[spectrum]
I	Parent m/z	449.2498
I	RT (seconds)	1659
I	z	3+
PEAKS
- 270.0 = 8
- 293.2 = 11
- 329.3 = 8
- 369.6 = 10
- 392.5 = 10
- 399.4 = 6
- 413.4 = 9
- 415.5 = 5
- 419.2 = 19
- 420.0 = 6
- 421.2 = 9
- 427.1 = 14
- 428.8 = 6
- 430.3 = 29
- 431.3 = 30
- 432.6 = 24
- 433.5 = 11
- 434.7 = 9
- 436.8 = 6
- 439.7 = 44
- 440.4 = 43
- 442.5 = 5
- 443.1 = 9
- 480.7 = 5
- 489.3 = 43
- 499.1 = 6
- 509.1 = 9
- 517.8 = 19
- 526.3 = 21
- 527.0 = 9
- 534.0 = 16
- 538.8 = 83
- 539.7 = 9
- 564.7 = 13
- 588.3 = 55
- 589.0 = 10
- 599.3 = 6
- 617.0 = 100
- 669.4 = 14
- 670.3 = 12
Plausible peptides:
* IGVVITDGDSKNK	90%
Modifications: none | Bonds covered: 5 of 12 | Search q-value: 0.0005 | Measured neutral mass: 1344.728 Da | Order not shown by the fragments: T6-K13
Peak labels:
617.0: y12++
538.8: y10++
588.3: y11++
489.3: y9++
432.6: y8++

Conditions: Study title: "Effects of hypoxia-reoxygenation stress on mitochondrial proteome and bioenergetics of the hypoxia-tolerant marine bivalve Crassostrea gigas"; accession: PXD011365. The sample analysed here came from Magallana gigas. Sample conditions: material: gill mitochondria. The digestion used trypsin. Note that fragmentation was by CID. Fragment tolerance: 0.5 m/z.